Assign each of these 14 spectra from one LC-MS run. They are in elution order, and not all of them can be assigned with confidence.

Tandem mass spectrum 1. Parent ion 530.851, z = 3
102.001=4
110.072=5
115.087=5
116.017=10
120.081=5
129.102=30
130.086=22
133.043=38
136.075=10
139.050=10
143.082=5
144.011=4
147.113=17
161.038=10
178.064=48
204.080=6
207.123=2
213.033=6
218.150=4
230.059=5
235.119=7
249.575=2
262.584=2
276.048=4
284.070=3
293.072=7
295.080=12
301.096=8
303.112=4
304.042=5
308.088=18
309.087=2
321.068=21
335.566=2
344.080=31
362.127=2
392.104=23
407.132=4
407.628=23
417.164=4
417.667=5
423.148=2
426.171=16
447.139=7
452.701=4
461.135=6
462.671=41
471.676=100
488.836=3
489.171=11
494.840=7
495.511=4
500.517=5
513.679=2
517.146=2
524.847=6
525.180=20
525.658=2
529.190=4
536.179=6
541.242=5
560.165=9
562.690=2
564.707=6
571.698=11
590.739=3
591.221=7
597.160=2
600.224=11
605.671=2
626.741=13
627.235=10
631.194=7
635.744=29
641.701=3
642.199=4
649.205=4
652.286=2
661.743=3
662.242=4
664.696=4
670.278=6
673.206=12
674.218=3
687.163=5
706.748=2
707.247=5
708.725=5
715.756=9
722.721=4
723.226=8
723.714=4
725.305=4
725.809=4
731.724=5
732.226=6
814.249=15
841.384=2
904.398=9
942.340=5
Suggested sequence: no confident match

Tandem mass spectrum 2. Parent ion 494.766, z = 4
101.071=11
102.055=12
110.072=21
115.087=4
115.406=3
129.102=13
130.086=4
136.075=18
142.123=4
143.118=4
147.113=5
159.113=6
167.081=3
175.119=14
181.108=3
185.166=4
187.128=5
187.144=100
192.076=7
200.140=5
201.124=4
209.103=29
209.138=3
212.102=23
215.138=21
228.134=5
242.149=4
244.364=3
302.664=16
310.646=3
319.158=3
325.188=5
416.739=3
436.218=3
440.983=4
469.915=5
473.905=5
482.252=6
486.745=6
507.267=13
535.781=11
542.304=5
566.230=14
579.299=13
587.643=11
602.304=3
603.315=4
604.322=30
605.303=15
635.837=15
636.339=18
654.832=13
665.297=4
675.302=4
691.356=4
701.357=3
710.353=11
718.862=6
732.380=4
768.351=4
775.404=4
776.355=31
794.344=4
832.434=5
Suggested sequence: TLPNLQVVNHQQGPHHR isolated at M+1 (prob. 0.99)
Annotated peaks: imm Q at 101.071; imm H at 110.072; y1 at 175.119; a2 at 187.144; b2 at 215.138; int(LPN) at 325.188; y15++++ at 440.983; y15+++ at 587.643; y5 at 603.315; y5 isotope at 604.322; y10++ at 605.303; y11++ at 654.832; y12-NH3++ at 710.353; y12++ at 718.862; y13++ at 775.404; b15++ at 832.434

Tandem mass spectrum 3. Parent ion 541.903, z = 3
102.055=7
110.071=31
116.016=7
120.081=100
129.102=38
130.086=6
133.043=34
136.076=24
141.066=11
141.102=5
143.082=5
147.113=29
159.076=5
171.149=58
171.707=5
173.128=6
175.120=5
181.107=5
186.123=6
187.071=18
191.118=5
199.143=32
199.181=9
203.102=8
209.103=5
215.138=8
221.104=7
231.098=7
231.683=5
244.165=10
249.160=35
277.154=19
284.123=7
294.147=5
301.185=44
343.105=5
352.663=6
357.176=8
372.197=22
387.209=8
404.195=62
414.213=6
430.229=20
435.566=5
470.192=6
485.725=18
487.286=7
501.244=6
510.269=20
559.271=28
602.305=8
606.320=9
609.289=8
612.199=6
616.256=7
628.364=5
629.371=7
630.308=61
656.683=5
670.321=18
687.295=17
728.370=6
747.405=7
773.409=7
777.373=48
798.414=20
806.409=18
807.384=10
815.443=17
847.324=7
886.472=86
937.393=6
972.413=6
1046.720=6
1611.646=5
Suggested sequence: ADDK[+57.0215]EAC[+57.0215]FAEEGPK (prob. 0.65) / ADDKE[+57.0215]AC[+57.0215]FAEEGPK (prob. 0.05)
Annotated peaks (first sequence): imm E at 102.055; imm F at 120.081; y1-H2O at 129.102; y1-NH3 at 130.086; imm C(cam) at 133.043; y1 at 147.113; a2 at 159.076; b2 at 187.071; y2 at 244.165; int(EGP) at 284.123; y3 at 301.185; y4 at 430.229; b4-NH3 at 470.192; y5 at 559.271; b5 at 616.256; y6 at 630.308; b6 at 687.295; y7 at 777.373; b7 at 847.324

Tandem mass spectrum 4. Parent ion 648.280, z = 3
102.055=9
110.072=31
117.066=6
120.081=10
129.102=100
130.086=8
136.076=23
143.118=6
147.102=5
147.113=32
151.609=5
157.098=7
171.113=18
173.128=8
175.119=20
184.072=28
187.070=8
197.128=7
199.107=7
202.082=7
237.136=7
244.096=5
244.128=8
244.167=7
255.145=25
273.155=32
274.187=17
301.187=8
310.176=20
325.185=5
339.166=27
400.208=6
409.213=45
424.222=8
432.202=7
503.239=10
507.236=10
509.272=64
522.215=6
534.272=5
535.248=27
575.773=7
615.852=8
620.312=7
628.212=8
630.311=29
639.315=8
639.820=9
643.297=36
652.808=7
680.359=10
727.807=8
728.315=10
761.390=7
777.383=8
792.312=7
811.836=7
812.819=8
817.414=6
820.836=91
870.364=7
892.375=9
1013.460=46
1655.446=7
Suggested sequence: GSGVGEC[+57.0215]GSHPC[+57.0215]LPNPC[+57.0215]R isolated at M+2 (prob. 0.90)
Annotated peaks: imm E at 102.055; imm H at 110.072; a2 at 117.066; y1 at 175.119; b3-H2O at 184.072; b3 at 202.082; int(SGV) at 244.128; int(LPN) at 325.185; y3 at 432.202; y8++ at 507.236; y5 at 643.297; y12++ at 727.807; y12++ isotope at 728.315; y14-H2O++ at 811.836; y14++ at 820.836; y15++ at 870.364; y8 at 1013.460

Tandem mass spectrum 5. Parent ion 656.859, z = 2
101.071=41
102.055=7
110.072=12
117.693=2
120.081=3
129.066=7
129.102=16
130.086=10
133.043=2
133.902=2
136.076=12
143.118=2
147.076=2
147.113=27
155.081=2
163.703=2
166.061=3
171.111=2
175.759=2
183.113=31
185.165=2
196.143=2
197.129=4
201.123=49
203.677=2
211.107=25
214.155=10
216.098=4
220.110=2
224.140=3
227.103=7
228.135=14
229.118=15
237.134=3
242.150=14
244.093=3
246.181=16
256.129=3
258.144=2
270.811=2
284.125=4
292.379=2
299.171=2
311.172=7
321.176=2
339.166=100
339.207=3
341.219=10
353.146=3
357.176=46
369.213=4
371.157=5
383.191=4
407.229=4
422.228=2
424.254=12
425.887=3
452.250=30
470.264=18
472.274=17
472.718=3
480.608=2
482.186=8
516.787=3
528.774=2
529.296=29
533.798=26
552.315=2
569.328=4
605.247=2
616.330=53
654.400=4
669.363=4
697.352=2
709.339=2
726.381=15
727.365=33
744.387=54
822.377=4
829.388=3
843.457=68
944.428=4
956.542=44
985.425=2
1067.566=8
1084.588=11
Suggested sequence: Q[+0.9840]VQLVQSGPEVK (prob. 0.99)
Annotated peaks: imm Q at 101.071; a1 at 102.055; y1-H2O at 129.102; y1-NH3 at 130.086; y1 at 147.113; int(GP) at 155.081; a2 at 201.123; b2-H2O at 211.107; int(QL-CO) at 214.155; int(QS) at 216.098; int(PE) at 227.103; int(VQ) at 228.135; b2 at 229.118; int(QL) at 242.150; y2 at 246.181; int(GPE) at 284.125; b3-H2O at 339.166; int(VQL) at 341.219; b3 at 357.176; int(SGPE) at 371.157; int(GPEV) at 383.191; y8++ at 422.228; b4-H2O at 452.250; b4 at 470.264; y4 at 472.274; y5 at 529.296; y10-H2O++ at 533.798; b5 at 569.328; y6 at 616.330; y7-H2O at 726.381; y7-NH3 at 727.365; y7 at 744.387; y8 at 843.457; y9 at 956.542; y10-NH3 at 1067.566; y10 at 1084.588

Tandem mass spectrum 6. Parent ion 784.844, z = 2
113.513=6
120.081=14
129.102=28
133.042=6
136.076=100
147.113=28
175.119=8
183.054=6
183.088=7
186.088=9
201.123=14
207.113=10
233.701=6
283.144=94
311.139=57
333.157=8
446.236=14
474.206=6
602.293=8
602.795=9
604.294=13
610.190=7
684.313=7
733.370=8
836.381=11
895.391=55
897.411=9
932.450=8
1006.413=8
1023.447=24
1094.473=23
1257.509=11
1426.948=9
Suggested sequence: YFYAQGNYDAAER isolated at M+1 (prob. 0.99)
Annotated peaks: imm F at 120.081; imm Y at 136.076; y1 at 175.119; int(QG) at 186.088; a2 at 283.144; b2 at 311.139; y4 at 446.236; b3 at 474.206; y8 at 895.391; y9-NH3 at 1006.413; y9 at 1023.447

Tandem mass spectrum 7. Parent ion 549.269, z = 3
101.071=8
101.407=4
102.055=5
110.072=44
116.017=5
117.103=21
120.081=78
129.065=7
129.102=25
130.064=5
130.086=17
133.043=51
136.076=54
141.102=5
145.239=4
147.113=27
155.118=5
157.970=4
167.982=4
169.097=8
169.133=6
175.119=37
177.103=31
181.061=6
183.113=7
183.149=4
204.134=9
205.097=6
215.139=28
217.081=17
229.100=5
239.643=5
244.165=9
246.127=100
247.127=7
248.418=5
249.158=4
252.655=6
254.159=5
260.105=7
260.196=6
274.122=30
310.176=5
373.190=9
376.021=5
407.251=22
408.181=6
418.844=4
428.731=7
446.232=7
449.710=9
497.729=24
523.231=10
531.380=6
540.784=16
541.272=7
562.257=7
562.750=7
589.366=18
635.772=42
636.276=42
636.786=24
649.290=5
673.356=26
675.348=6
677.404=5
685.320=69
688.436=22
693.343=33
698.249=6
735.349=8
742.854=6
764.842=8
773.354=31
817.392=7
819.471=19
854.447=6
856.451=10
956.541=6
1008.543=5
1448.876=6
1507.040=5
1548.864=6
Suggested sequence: VC[+57.0215]DGQEHMVTISLR isolated at M+1 (prob. 0.99)
Annotated peaks: imm Q at 101.071; imm E at 102.055; imm H at 110.072; imm C(cam) at 133.043; y1 at 175.119; b2 at 260.105; y5 at 589.366; b11++ at 635.772; b11++ isotope at 636.276; y6 at 688.436; y12++ at 693.343; y13-NH3++ at 764.842; y13++ at 773.354; y7 at 819.471; y8 at 956.541

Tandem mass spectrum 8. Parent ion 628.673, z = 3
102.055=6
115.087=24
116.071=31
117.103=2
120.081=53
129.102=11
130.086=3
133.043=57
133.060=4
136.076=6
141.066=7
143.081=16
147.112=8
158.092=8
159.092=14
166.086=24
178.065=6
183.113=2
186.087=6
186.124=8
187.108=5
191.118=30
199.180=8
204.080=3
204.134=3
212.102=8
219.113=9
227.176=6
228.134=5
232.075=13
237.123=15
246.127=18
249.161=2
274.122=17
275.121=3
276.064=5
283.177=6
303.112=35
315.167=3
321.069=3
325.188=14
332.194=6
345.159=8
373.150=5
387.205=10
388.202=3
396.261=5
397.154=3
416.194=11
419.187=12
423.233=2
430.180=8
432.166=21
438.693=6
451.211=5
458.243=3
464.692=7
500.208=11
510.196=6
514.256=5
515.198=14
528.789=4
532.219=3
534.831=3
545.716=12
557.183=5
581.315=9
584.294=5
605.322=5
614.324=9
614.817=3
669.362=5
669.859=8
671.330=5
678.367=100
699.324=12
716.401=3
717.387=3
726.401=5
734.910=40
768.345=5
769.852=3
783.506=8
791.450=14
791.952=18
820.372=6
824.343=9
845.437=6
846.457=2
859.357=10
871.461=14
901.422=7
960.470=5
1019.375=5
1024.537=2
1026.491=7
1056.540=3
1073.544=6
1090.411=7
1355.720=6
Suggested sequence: AAC[+57.0215]LLPK[+57.0215]LDELRDQGK (prob. 0.75)
Annotated peaks: imm E at 102.055; a2 at 115.087; y1-H2O at 129.102; y1-NH3 at 130.086; imm C(cam) at 133.043; b2 at 143.081; y1 at 147.112; y2-H2O at 186.124; y2-NH3 at 187.108; y2 at 204.134; a3 at 275.121; b3 at 303.112; y3-NH3 at 315.167; y3 at 332.194; int(AC[+57.0215]L) at 345.159; int(C[+57.0215]LL) at 387.205; a4 at 388.202; int(LPK[+57.0215]) at 396.261; b4 at 416.194; y7++ at 423.233; int(AC[+57.0215]LL) at 458.243; y14+++ at 581.315; y11-H2O++ at 669.362; y11-NH3++ at 669.859; y11++ at 678.367; y6 at 716.401; y12-NH3++ at 726.401; y12++ at 734.910; y13++ at 791.450; y13++ isotope at 791.952; y7 at 845.437; y14++ at 871.461; y8 at 960.470; y9-NH3 at 1056.540; y9 at 1073.544; y11 at 1355.720

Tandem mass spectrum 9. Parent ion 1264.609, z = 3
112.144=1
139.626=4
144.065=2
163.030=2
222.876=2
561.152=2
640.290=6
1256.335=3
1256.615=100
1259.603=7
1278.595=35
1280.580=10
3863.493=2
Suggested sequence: C[+57.0215]PFDPNFKSTALVVDGELYTGTVSSFQGNDPAISR isolated at M+2 (prob. 0.55)
Annotated peaks: b23++ at 1256.615; y12 at 1278.595

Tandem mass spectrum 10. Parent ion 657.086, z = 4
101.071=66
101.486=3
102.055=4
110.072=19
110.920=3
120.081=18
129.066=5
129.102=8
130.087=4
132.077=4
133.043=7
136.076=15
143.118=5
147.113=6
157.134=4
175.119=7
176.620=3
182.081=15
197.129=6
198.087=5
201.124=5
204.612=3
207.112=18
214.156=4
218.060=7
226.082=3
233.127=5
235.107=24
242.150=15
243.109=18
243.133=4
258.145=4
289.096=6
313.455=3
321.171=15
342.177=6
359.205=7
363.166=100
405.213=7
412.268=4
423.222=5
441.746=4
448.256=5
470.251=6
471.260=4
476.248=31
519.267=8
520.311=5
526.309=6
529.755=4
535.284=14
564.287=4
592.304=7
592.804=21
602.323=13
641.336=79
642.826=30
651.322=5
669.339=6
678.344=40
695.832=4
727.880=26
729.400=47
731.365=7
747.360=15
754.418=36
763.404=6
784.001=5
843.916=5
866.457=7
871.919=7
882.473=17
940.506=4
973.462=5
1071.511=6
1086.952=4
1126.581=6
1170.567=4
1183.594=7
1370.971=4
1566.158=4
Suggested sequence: RLAANDLQGC[+57.0215]AVATGPYHPIWTGR isolated at M+1 (prob. 0.99)
Annotated peaks: imm Q at 101.071; imm H at 110.072; imm C(cam) at 133.043; imm Y at 136.076; y1 at 175.119; int(LQ-CO) at 214.156; int(GC[+57.0215]) at 218.060; int(LQ) at 242.150; int(GC[+57.0215]A) at 289.096; b6++ at 321.171; b4 at 412.268; b8++ at 441.746; b9++ at 470.251; y4 at 519.267; b5 at 526.309; y10++ at 592.304; y10++ isotope at 592.804; b6 at 641.336; y11++ at 642.826; y12-H2O++ at 669.339; y12++ at 678.344; y13++ at 727.880; y6 at 729.400; b7 at 754.418; y14++ at 763.404; y7 at 866.457; y16++ at 871.919; b8 at 882.473; y9 at 1126.581; b11 at 1170.567; y10 at 1183.594

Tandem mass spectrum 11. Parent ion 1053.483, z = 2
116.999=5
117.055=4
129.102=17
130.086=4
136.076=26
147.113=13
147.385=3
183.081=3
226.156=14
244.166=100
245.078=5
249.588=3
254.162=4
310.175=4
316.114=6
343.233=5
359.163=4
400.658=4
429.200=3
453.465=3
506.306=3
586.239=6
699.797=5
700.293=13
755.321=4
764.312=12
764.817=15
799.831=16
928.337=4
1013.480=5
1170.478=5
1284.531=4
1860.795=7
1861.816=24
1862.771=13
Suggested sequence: DEGPYRM[+15.9949]EHFRWGSPPK isolated at M+1 (prob. 0.40)
Annotated peaks: y1-H2O at 129.102; y1-NH3 at 130.086; imm Y at 136.076; y1 at 147.113; y2-H2O at 226.156; y2 at 244.166; b2 at 245.078; b6-H2O at 700.293; b15 at 1861.816

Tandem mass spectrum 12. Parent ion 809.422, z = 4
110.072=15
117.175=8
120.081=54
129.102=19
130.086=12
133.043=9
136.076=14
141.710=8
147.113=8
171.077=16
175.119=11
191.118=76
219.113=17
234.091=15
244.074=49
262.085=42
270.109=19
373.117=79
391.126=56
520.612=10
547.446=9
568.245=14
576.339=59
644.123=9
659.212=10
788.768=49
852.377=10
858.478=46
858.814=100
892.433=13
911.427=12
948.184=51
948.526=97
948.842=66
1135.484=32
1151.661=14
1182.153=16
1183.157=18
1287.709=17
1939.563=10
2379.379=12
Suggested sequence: C[+57.0215]TEPGDPLGGSAAIHLYVKDPARPWNVLAK isolated at M+2 (prob. 0.60)
Annotated peaks: imm H at 110.072; y1-H2O at 129.102; y1-NH3 at 130.086; a1 at 133.043; imm Y at 136.076; y1 at 147.113; a2 at 234.091; b2-H2O at 244.074; b2 at 262.085; int(PGD) at 270.109; b3-H2O at 373.117; b3 at 391.126; y10++ at 576.339; y24+++ at 858.478; y24+++ isotope at 858.814; y27+++ at 948.184; y27+++ isotope at 948.526; y10 at 1151.661; y22++ at 1182.153

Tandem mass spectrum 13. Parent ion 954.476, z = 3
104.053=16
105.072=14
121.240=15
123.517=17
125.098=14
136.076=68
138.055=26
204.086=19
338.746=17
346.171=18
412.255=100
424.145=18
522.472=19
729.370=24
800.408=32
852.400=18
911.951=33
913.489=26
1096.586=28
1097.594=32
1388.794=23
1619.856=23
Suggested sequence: FYDRSDIDSVYVTTNGIIATSEPPAK isolated at M+2 (prob. 0.55)
Annotated peaks: imm Y at 136.076; y4 at 412.255; y7 at 729.370; y8 at 800.408; y9 at 913.489

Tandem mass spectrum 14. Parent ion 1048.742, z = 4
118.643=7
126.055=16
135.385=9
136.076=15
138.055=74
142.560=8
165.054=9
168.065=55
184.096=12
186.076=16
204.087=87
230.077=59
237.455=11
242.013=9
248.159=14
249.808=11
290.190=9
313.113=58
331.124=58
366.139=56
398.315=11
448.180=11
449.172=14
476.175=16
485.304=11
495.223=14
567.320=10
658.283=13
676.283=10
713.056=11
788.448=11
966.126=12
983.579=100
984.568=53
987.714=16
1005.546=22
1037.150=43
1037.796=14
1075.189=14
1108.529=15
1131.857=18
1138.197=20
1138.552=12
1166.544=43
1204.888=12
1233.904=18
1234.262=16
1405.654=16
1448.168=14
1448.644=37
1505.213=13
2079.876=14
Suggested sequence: DNTYSLSSTLTLSSTDYQSHNVYAC[+57.0215]EVTHQGLSSPVTK isolated at M+1 (prob. 0.55)
Annotated peaks: imm Y at 136.076; b2 at 230.077; y2 at 248.159; b3-H2O at 313.113; b3 at 331.124; b4-H2O at 476.175; b6-H2O at 676.283; y8 at 788.448; y28+++ at 1037.150; y30+++ at 1108.529; y32+++ at 1166.544; y26++ at 1448.168

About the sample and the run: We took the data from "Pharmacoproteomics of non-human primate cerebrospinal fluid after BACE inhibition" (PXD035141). Biological source: Macaca mulatta. Pharmacoproteomics of rhesus macaque cerebrospinal fluid after a single oral dose of the BACE inhibitor MBI-4 or vehicle, to find in vivo BACE1 substrates. CSF was sampled before dosing and at 12 and 24 h after dosing, with three animals per dose level. Sample details: material: cerebrospinal fluid. The proteins had been digested by trypsin. The instrument was Q Exactive, and the fragmentation method was HCD.